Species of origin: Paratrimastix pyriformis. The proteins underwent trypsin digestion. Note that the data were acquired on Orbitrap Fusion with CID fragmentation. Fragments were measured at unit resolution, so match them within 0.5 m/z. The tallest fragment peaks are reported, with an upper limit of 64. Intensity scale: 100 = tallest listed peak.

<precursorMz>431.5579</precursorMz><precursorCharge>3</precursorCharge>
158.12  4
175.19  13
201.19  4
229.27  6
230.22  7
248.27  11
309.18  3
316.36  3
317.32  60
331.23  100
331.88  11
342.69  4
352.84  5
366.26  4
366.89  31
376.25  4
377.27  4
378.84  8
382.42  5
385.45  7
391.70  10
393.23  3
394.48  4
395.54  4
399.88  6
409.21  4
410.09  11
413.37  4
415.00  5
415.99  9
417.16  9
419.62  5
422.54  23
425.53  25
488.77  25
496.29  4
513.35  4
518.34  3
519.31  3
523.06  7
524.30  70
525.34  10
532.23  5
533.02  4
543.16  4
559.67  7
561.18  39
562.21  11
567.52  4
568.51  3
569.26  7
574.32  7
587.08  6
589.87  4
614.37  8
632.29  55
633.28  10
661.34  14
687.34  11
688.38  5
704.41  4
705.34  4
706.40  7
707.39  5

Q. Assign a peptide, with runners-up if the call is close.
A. (+229.16)-FFHAEDAAR (confidence 99%)

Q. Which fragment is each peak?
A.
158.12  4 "y_1-NH3"
175.19  13 "y_1"
201.19  4 "n/a"
229.27  6 "n/a"
230.22  7 "n/a"
248.27  11 "n/a"
309.18  3 "n/a"
316.36  3 "n/a"
317.32  60 "y_3"
331.23  100 "b_3²⁺"
331.88  11 "n/a"
342.69  4 "n/a"
352.84  5 "n/a"
366.26  4 "n/a"
366.89  31 "b_4²⁺"
376.25  4 "n/a"
377.27  4 "b_1"
378.84  8 "n/a"
382.42  5 "n/a"
385.45  7 "n/a"
391.70  10 "n/a"
393.23  3 "n/a"
394.48  4 "n/a"
395.54  4 "n/a"
399.88  6 "n/a"
409.21  4 "n/a"
410.09  11 "n/a"
413.37  4 "n/a"
415.00  5 "n/a"
415.99  9 "n/a"
417.16  9 "n/a"
419.62  5 "n/a"
422.54  23 "n/a"
425.53  25 "parent-H2O³⁺"
488.77  25 "b_6²⁺"
496.29  4 "a_2"
513.35  4 "n/a"
518.34  3 "n/a"
519.31  3 "n/a"
523.06  7 "n/a"
524.30  70 "b_2 or b_7²⁺"
525.34  10 "n/a"
532.23  5 "n/a"
533.02  4 "n/a"
543.16  4 "n/a"
559.67  7 "n/a"
561.18  39 "y_5"
562.21  11 "y_5+i"
567.52  4 "n/a"
568.51  3 "n/a"
569.26  7 "n/a"
574.32  7 "n/a"
587.08  6 "n/a"
589.87  4 "n/a"
614.37  8 "n/a"
632.29  55 "y_6"
633.28  10 "y_6+i"
661.34  14 "b_3"
687.34  11 "n/a"
688.38  5 "n/a"
704.41  4 "n/a"
705.34  4 "n/a"
706.40  7 "n/a"
707.39  5 "n/a"

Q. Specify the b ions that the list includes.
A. b1, b3, b4 and b6.

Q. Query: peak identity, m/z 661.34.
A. m/z 661.34: b_3, the first 3 residues (FFH), charge 1+.

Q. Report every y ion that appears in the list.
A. y1, y3, y5 and y6.